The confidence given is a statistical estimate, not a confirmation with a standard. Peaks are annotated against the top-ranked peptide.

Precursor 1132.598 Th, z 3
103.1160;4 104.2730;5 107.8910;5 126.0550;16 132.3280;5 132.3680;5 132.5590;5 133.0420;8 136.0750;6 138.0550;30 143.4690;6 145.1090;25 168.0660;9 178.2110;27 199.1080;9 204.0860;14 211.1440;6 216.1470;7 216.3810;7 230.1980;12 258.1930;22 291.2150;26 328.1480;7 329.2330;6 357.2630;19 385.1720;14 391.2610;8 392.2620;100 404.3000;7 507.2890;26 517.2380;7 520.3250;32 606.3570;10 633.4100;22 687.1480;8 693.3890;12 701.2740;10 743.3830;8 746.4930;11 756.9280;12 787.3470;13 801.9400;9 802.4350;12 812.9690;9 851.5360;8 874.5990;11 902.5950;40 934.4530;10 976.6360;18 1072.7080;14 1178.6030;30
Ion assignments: 291.2150 = y1, 392.2620 = y2, 507.2890 = y3, 606.3570 = y4, 693.3890 = y5, 1178.6030 = y10, 258.1930 = b1, 357.2630 = b2, 520.3250 = b3, 633.4100 = b4, 746.4930 = b5, 902.5950 = b6, 801.9400 = b12 2+, 230.1980 = a1, 874.5990 = a6, 199.1080 = int(PT), 211.1440 = int(LP), 385.1720 = int(PTGE), 701.2740 = int(PPMTNC(+57.02)), 133.0420 = imm(C(cam)), 136.0750 = imm(Y), 145.1090 = cleaved tag, 802.4350 = b12 2+ isotope
Candidate: (+144.10)-LVYLLRPPMTNC(+57.02)ISNSTLPTGETSVDTK(+144.10), good
PTMs: an iTRAQ 4-plex tag on the N-terminus, carbamidomethylation on C12 and an iTRAQ 4-plex tag on K28
Formula: C142[13C]6H247N37[15N]2O47S2
Calculated monoisotopic mass: 3394.7720 Da
Bonds covered: 13 of 27
From protein: Golgi-associated RAB2B interactor protein 3 (Garin3, Q5STT6)
Location: 178-205
Residues the ladder does not order: P7-C12, I13-L18, P19-T23

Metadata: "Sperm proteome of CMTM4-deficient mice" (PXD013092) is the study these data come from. The sample originates from Mus musculus. Recorded for this sample: material: sperm; itraq mix: Cmtm4 knockout and wild type. Digestion of the proteins employed trypsin. Instrument = Q Exactive.